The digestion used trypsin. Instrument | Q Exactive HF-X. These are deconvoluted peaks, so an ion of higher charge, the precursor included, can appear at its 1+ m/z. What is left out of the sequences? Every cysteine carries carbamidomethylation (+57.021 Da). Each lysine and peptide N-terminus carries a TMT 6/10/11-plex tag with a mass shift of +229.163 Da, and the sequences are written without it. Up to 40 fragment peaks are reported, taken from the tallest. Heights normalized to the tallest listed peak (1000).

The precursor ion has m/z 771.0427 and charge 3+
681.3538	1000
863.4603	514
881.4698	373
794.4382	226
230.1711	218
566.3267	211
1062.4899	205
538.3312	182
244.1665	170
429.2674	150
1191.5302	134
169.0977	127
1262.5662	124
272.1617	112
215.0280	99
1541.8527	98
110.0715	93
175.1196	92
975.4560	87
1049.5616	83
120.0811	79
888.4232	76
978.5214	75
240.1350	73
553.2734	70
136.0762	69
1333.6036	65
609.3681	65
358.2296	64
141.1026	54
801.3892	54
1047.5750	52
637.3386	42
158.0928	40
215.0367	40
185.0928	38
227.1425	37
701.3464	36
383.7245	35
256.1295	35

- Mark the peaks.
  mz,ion
175.1196,y1+ +R
553.2734,y5+
801.3892,y7+ +TF
888.4232,y8+ +S
975.4560,y9+ +S
1062.4899,y10+ +S
1191.5302,y11+ +E
1262.5662,y12+ +A
1333.6036,y13+ +A
358.2296,b1+ +Q
429.2674,b2+ +A
566.3267,b3+ +H
681.3538,b4+ +D
794.4382,b5+ +L
881.4698,b6+ +S
978.5214,b7+ +P
1049.5616,b8+ +A
158.0928,y1-NH3+
863.4603,b6-H2O+
538.3312,a3+
141.1026,internal PA-CO
169.0977,internal PA
185.0928,internal SP
240.1350,internal PAA
256.1295,internal SPA
110.0715,Imm-H
120.0811,Imm-F
230.1711,whole tag

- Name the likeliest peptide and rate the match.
  QAHDLSPAAESSSTFSFSGR [0.99]

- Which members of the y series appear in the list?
  y1, y5, y7, y8, y9, y10, y11, y12 and y13.

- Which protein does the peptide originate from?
  Supervillin (SVIL, O95425), residues 216 to 235.